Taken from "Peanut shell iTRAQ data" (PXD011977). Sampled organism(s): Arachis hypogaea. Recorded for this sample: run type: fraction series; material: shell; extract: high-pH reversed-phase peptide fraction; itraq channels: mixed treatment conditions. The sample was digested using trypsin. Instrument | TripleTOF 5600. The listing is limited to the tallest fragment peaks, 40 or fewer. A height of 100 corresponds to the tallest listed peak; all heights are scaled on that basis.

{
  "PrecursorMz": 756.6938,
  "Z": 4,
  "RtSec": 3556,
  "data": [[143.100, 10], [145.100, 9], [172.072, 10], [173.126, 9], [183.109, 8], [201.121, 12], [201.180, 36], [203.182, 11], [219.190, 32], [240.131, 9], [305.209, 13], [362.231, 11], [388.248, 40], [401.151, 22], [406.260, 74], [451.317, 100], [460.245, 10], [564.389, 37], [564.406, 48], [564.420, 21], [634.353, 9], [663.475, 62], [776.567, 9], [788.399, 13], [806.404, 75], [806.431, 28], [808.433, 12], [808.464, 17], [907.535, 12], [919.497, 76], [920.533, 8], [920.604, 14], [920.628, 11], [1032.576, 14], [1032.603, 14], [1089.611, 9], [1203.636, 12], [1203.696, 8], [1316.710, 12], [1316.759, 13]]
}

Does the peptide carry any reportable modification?
Yes, record an iTRAQ 8-plex tag on the N-terminus and an iTRAQ 8-plex tag on K24.

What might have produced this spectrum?
(itraq8)-TPMGDLLGNLSSLSATQLGSIVIK(itraq8)
Probability correct: 99%
Other contenders: none found

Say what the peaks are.
y1 = 451.317, b6 = 919.497, b5 = 806.404, b1 = 406.260, y3 = 663.475, y2 = 564.406, int(PMGD) = 401.151, y6 = 920.604, b7 = 1032.576, b5-H2O = 788.399, b9 = 1203.636, b10 = 1316.710, int(GN) = 172.072, b3 = 634.353, b8 = 1089.611, y4 = 776.567

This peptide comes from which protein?
Uncharacterized protein (Ahy_A01g000656, A0A445EKU2), residues 16 to 39 (shared; other genes: 1).